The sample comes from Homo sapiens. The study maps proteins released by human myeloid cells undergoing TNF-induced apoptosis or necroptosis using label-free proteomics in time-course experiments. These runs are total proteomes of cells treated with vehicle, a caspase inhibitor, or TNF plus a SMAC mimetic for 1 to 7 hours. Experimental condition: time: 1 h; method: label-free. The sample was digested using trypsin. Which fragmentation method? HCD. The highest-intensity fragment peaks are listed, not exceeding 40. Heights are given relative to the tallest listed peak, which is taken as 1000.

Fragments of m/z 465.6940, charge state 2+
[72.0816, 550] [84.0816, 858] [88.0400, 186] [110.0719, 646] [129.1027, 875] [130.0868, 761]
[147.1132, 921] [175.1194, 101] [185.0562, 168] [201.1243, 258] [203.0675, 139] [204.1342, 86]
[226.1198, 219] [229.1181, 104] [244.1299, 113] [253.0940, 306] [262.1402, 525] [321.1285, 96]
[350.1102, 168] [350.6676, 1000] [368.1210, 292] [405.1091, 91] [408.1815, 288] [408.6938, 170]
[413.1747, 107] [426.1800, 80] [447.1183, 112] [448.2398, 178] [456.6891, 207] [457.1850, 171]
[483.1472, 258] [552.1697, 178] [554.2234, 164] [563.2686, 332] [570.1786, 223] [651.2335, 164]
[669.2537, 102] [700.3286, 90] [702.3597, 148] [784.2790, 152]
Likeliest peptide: DDHDSVDK
Match confidence: almost certain, 99%
Mass error: +0.9 ppm
Intensity explained: 84%
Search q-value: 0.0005
Measured neutral mass: 929.373 Da
Specificity: one end was not made by the enzyme
Matched peaks:
[72.0816, 550](V immonium) [84.0816, 858](K-NH3 immonium) [88.0400, 186](a1) [110.0719, 646](H immonium) [129.1027, 875](y1-H2O) [130.0868, 761](y1-NH3)
[147.1132, 921](y1) [175.1194, 101](n/a) [185.0562, 168](n/a) [201.1243, 258](n/a) [203.0675, 139](a2) [204.1342, 86](n/a)
[226.1198, 219](n/a) [229.1181, 104](n/a) [244.1299, 113](y2-H2O) [253.0940, 306](internal-DH) [262.1402, 525](y2) [321.1285, 96](n/a)
[350.1102, 168](b3-H2O) [350.6676, 1000](y6^2) [368.1210, 292](b3) [405.1091, 91](n/a) [408.1815, 288](y7^2) [408.6938, 170](n/a)
[413.1747, 107](n/a) [426.1800, 80](n/a) [447.1183, 112](n/a) [448.2398, 178](y4) [456.6891, 207](prec-H2O^2) [457.1850, 171](prec-NH3^2)
[483.1472, 258](b4) [552.1697, 178](b5-H2O) [554.2234, 164](n/a) [563.2686, 332](y5) [570.1786, 223](b5) [651.2335, 164](b6-H2O)
[669.2537, 102](b6) [700.3286, 90](y6) [702.3597, 148](n/a) [784.2790, 152](b7)